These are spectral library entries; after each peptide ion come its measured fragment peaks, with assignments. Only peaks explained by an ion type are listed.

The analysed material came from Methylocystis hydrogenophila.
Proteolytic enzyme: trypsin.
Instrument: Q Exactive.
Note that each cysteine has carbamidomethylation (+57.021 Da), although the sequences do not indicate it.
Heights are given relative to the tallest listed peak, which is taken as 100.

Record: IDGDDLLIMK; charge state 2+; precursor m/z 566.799
> 86.097/100 imm L/I
> 129.102/4 y1-H2O
> 147.113/6 y1
> 201.123/16 a2
> 229.118/16 b2
> 278.153/9 y2
> 391.238/8 y3
> 504.319/6 y4
> 617.406/8 y5
> 732.432/7 y6
> 904.480/16 y8
> 1019.509/21 y9
How sure: confident

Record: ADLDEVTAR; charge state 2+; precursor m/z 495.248
> 72.081/35 imm V
> 84.045/4 imm E-H2O
> 86.097/100 imm L/I
> 102.055/4 imm E
> 159.077/15 a2
> 175.119/13 y1
> 187.071/24 b2
> 201.123/25 internal VT
> 229.118/12 internal DL
> 245.076/4 internal DE
> 246.156/5 y2
> 300.156/4 b3
> 347.203/18 y3
> 446.272/21 y4
> 557.304/4 y5-H2O
> 575.314/35 y5
> 690.341/53 y6
> 803.425/19 y7
> 918.454/5 y8
How sure: confident

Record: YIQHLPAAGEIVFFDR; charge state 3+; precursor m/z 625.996
> 136.076/20 imm Y
> 175.119/33 y1
> 187.072/12 internal GE
> 249.160/10 a2
> 266.125/4 internal QH
> 273.119/6 y2-NH3
> 290.146/8 y2
> 379.209/9 internal IQH
> 420.187/8 y3-NH3
> 437.214/34 y3
> 476.257/6 b9 2+
> 514.278/6 a4
> 540.778/9 b10 2+
> 542.272/16 b4
> 584.283/100 y4
> 655.357/57 b5
> 683.351/98 y5
> 796.436/32 y6
> 823.446/13 b7
> 894.484/12 b8
> 925.485/5 y7
> 951.503/14 b9
> 982.498/13 y8
> 1053.545/8 y9
> 1080.547/46 b10
> 1193.631/8 b11
> 1221.624/5 y11
How sure: confident

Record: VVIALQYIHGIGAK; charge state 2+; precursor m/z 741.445
> 110.072/21 imm H
> 129.103/10 y1-H2O
> 147.113/14 y1
> 157.134/18 internal IA-CO
> 171.149/65 a2
> 185.128/26 internal IA
> 199.144/100 b2
> 275.171/22 y3
> 284.197/19 internal VIA
> 312.228/52 b3
> 383.265/47 b4
> 445.277/30 y5
> 550.317/14 y10 2+
> 582.337/43 y6
> 585.835/21 y11 2+
> 642.377/36 y12 2+
> 695.422/25 y7
> 858.483/73 y8
> 969.518/23 y9-NH3
> 986.543/56 y9
> 1099.627/45 y10
> 1170.663/54 y11
> 1283.746/31 y12
How sure: confident

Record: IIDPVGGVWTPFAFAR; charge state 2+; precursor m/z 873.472
> 120.081/16 imm F
> 169.133/36 internal PV-CO
> 175.119/11 y1
> 197.129/22 internal PV
> 199.180/31 a2
> 213.087/12 internal DP
> 227.176/15 b2
> 246.156/7 y2
> 254.150/11 internal PVG
> 311.172/14 internal PVGG
> 312.155/14 internal DPV
> 342.203/24 b3
> 346.176/9 internal TPF
> 369.178/10 internal DPVG
> 410.241/23 internal PVGGV
> 702.875/40 y13 2+
> 708.383/59 y6
> 809.428/40 y7
> 995.510/100 y8
> 1094.578/22 y9
> 1151.598/40 y10
> 1208.624/96 y11
> 1307.696/20 y12
> 1404.739/45 y13
> 1519.779/23 y14
How sure: confident